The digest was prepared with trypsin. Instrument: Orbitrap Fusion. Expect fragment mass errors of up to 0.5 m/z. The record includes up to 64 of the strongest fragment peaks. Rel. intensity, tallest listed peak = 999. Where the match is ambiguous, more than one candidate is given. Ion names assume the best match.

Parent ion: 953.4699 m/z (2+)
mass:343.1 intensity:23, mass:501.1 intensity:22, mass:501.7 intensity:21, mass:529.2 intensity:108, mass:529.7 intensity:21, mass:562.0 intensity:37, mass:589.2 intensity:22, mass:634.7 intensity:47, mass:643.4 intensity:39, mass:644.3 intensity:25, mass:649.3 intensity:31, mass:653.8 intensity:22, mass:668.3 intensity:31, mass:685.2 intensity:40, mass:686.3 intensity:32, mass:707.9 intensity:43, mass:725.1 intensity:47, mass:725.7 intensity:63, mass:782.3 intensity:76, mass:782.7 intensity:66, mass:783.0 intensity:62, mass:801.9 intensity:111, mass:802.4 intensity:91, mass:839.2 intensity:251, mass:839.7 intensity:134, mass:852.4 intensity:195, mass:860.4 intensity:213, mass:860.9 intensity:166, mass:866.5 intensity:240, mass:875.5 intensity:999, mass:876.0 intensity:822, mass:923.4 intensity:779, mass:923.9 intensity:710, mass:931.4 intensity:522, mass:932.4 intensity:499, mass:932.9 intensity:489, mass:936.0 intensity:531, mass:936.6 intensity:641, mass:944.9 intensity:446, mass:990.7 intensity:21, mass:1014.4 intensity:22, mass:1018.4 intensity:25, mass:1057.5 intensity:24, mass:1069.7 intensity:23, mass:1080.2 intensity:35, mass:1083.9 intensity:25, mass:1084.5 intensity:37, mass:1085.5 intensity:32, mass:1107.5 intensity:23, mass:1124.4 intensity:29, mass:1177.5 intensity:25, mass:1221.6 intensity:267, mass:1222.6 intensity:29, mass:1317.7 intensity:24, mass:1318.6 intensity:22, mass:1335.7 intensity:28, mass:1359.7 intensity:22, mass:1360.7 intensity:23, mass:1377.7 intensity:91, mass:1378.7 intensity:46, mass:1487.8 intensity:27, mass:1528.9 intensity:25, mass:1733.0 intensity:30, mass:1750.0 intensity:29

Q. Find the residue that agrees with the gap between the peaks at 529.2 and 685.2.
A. Observed 156.0, residue mass 156.1, matched to arginine (R).

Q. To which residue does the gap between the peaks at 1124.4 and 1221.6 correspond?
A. The step is 97.2; proline (P) has residue mass 97.1 and matches it.

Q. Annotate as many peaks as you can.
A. 343.1 b3+; 529.2 b5+; 668.3 b6-NH3+; 685.2 b6+; 860.4 y15++; 866.5 b16++; 944.9 prec-H2O++; 1084.5 b10-NH3+; 1085.5 b10-NH3+ M+1; 1107.5 y10-NH3+; 1124.4 y10+; 1221.6 y11+; 1222.6 y11+ M+1; 1359.7 y12-H2O+; 1360.7 y12-NH3+; 1377.7 y12+; 1378.7 y12+ M+1

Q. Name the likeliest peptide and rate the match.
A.
- GERGERPAFTPQSGNFR (99%)

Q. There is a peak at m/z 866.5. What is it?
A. The peak at m/z 866.5 belongs to b16++, i.e. the first 16 residues (GERGERPAFTPQSGNF), charge 2+.